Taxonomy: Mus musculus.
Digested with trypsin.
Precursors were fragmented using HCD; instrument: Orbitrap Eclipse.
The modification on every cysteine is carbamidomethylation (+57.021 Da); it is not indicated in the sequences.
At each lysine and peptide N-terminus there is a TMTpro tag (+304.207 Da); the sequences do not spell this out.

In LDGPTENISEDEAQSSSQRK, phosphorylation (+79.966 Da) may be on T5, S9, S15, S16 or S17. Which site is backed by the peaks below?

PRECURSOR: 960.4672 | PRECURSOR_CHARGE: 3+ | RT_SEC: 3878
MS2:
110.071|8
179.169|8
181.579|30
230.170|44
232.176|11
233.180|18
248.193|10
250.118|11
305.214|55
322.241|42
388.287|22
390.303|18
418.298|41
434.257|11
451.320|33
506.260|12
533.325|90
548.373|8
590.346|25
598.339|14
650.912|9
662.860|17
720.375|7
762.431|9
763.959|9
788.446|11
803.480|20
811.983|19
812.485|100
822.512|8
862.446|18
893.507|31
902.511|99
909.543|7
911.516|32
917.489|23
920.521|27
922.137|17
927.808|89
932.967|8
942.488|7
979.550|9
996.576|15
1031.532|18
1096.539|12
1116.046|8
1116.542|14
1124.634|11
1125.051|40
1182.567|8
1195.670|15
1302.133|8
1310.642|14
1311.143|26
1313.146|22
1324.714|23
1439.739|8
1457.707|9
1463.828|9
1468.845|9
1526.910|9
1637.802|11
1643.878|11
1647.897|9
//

Localized to S9: LDGPTENIS[Phospho]EDEAQSSSQRK. Agreement with b5 at 788.446, b6 at 917.489 and b7 at 1031.532 is found for S9 but not for T5. What is seen for y9^2+ at 662.860, y6 at 996.576 and y9 at 1324.714 fits S9 and does not fit S15. Ion(s) y9^2+ at 662.860, y6 at 996.576 and y9 at 1324.714: match for S9, no match for S16.

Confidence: very strong
Fragment assignments: 305.214 -> intact tag, 390.303 -> a1, 418.298 -> b1, 451.320 -> y1, 533.325 -> b2, 590.346 -> b3, 598.339 -> y8^2+, 662.860 -> y9^2+, 720.375 -> y10^2+, 788.446 -> b5, 822.512 -> y4, 909.543 -> y5, 917.489 -> b6, 927.808 -> parent-H3PO4^3+, 932.967 -> y14-H3PO4^2+, 979.550 -> y6-NH3, 996.576 -> y6, 1031.532 -> b7, 1096.539 -> y17-H3PO4^2+, 1124.634 -> y7, 1125.051 -> y18-H3PO4^2+, 1182.567 -> y19-H3PO4^2+, 1195.670 -> y8, 1324.714 -> y9, 1439.739 -> y10, 1457.707 -> b11-H3PO4, 1637.802 -> y12-H3PO4